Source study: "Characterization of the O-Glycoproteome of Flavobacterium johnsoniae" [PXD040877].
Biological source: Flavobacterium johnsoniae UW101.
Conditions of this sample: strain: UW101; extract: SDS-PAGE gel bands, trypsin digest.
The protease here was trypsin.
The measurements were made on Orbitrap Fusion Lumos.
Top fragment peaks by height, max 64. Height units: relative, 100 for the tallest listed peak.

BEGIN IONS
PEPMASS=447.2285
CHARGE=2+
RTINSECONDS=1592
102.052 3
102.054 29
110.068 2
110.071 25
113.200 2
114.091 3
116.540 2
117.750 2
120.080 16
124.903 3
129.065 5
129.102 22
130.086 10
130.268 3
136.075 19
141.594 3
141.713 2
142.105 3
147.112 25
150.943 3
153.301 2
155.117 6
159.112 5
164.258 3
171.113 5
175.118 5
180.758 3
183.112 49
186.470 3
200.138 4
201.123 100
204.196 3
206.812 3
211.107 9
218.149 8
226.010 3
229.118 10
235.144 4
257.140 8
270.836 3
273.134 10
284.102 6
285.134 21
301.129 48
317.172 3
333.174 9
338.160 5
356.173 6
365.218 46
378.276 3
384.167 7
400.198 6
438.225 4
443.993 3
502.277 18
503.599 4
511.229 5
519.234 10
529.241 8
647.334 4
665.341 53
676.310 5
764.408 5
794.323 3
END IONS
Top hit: (+42.01)-SVYHFAK
Confidence: good
Other possibilities: none close
Modified residues: acetylation on the N-terminus; Monoisotopic mass: 892.4443 Da; Mass error: -2.1 ppm; Share of listed intensity explained: 76%; Cleavages seen: 6 of 6; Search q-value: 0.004; Protein's organism: Flavobacterium johnsoniae; Precursor neutral mass: 892.442 Da; Residues the ladder does not order: none
Assigned peaks: 102.054 = a1, 110.071 = immonium H, 120.080 = immonium F, 129.102 = y1-18, 130.086 = y1-17, 136.075 = immonium Y, 147.112 = y1, 200.138 = y2-18, 201.123 = a2, 211.107 = b2-18, 218.149 = y2, 229.118 = b2, 257.140 = HF-28 internal, 273.134 = YH-28 internal, 285.134 = HF internal, 301.129 = YH internal, 333.174 = y5^2, 356.173 = HFA internal, 365.218 = y3, 400.198 = VYH internal, 438.225 = precursor-18^2, 502.277 = y4, 511.229 = b4-18, 519.234 = YHFA internal, 529.241 = b4, 665.341 = y5, 676.310 = b5, 764.408 = y6